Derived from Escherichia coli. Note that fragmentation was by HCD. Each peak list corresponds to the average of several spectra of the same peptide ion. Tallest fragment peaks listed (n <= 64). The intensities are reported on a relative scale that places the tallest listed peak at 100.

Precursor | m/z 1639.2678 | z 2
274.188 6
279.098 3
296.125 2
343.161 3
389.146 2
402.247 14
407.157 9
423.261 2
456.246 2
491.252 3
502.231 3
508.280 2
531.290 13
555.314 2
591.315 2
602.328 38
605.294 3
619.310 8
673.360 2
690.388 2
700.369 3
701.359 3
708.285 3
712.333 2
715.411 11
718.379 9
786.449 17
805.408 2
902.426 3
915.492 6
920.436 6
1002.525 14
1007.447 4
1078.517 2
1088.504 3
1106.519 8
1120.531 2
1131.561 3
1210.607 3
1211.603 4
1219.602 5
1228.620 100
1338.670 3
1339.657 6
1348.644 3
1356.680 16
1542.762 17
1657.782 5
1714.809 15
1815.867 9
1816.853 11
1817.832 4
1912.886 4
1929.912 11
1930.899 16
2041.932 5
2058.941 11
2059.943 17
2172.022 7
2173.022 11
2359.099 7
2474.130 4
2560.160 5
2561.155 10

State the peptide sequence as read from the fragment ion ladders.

At charge 2+, a precursor m/z of 1639.2678 gives a neutral mass of 3276.521 Da.

The y ions, taken from the C-terminus, build up from water plus a proton (19.018):
y2 274.188: +255.170 = possibly R + V (order not shown)
y3 402.247: +128.059 = Q
y4 531.290: +129.043 = E
y5 602.328: +71.038 = A
y6 715.411: +113.083 = L/I
y7 786.449: +71.038 = A
y8 915.492: +129.043 = E
y9 1002.525: +87.033 = S
y10 1131.561: +129.036 = E
y11 1228.620: +97.059 = P
y12 1356.680: +128.060 = Q
y13 1542.762: +186.082 = W
y14 1657.782: +115.020 = D
y15 1714.809: +57.027 = G
y16 1815.867: +101.058 = T
y17 1929.912: +114.045 = N
y18 2058.941: +129.029 = E
y19 2172.022: +113.081 = L/I
y? 2560.160: +388.138 = a gap, not read here
How far from the last y ion to MH+? 717.37 = a gap, not read here

b ladder (N-terminus first), start = proton (1.007):
b? 491.252: +490.245 = a gap, not read here
b? 619.310: +128.058 = Q
b? 718.379: +99.069 = V
b? 805.408: +87.029 = S
b? 920.436: +115.028 = D
b? 1106.519: +186.083 = W
b? 1219.602: +113.083 = L/I
b? 1348.644: +129.042 = E

Putting the steps together: [490.245]QVSDWLENTGDWQPESEALAEQ[255.170]. This is not a full sequence. L = Leu or Ile.

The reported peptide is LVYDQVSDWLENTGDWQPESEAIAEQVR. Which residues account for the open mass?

490.245 = LVYD (calculated 490.243)
255.170 = VR (calculated 255.170)
Total: 3276.521 Da calculated, 3276.521 Da from the precursor.

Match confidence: 0.99
Marked peaks:
1228.620  y11
602.328  y5
1542.762  y13
2059.943  y18 13C
786.449  y7
1356.680  y12
1930.899  y17 13C
1714.809  y15
1002.525  y9
402.247  y3
531.290  y4
1929.912  y17
715.411  y6
1816.853  y16 13C
2173.022  y19 13C
2058.941  y18
2561.155  y22 13C
407.157  YDQ internal
718.379  b6
1815.867  y16
619.310  b5
1106.519  b9
2172.022  y19
1339.657  y12-NH3
920.436  b8
915.492  y8
274.188  y2
2560.160  y22
1219.602  b10
2041.932  y18-NH3
1657.782  y14
1817.832  y16 13C2
1211.603  y11-NH3
1912.886  y17-NH3
1210.607  y11-H2O
343.161  DQV internal
1348.644  b11
491.252  b4
1088.504  b9-H2O
1131.561  y10
279.098  YD internal
701.359  b6-NH3
700.369  b6-H2O
1338.670  y12-H2O
902.426  b8-H2O
502.231  SDWL internal
389.146  SDW internal
805.408  b7
690.388  a6
591.315  a5
1078.517  a9